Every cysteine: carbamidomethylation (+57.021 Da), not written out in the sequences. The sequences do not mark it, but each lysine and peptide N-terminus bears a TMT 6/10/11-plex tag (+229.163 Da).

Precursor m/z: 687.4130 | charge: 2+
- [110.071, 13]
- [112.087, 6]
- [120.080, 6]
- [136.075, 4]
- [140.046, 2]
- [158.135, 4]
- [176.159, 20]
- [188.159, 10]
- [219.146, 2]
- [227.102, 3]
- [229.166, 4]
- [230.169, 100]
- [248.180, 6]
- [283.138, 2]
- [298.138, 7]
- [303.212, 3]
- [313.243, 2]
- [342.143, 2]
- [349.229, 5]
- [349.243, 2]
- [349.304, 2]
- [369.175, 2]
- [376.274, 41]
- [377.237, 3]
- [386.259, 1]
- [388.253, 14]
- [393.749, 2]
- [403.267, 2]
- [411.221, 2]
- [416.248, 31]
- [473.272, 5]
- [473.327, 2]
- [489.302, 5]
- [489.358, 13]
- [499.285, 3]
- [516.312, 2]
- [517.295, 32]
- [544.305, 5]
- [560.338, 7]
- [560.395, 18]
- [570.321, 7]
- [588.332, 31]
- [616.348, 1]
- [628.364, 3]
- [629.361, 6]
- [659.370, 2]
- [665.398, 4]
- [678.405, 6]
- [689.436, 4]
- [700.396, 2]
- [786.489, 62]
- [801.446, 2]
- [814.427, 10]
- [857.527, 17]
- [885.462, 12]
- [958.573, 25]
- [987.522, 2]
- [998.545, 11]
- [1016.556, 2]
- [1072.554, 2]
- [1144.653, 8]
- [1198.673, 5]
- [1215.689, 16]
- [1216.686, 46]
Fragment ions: 376.274: y1 +K; 489.358: y2 +I; 560.395: y3 +A; 689.436: y4 +E; 786.489: y5 +P; 393.749: y5 2+; 857.527: y6 +A; 958.573: y7 +T; 416.248: b1 +W; 517.295: b2 +T; 588.332: b3 +A; 814.427: b5 +PE; 885.462: b6 +A; 998.545: b7 +I; 499.285: b2-H2O; 570.321: b3-H2O; 388.253: a1; 489.302: a2; 560.338: a3; 678.405: precursor-H2O 2+; 227.102: int. PE; 298.138: int. APE; 369.175: int. APEA; 411.221: int. PEAI; 230.169: cleaved tag
Assignment: WTAPEAIK - near certain
Chemical formula: C59[13C]8H106N12[15N]2O16; Calculated mass: 1372.8120 Da; Mass error: -0.4 ppm; Bonds covered: 7 of 7; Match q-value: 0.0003; Source protein: receptor protein-tyrosine kinase (NEMVEDRAFT_v1g234961, A7S5K8); Position in protein: 224-231; Species: Nematostella vectensis; Neutral mass: 1372.811 Da

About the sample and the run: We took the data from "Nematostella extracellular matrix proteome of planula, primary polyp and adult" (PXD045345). This one is from Nematostella vectensis. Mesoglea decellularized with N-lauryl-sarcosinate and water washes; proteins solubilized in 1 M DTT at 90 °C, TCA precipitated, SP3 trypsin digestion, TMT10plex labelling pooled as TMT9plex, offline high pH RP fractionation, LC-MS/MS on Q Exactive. Experimental condition: material: decellularized mesoglea (extracellular matrix). Enzymatic digestion was performed using trypsin. Data were collected on Q Exactive.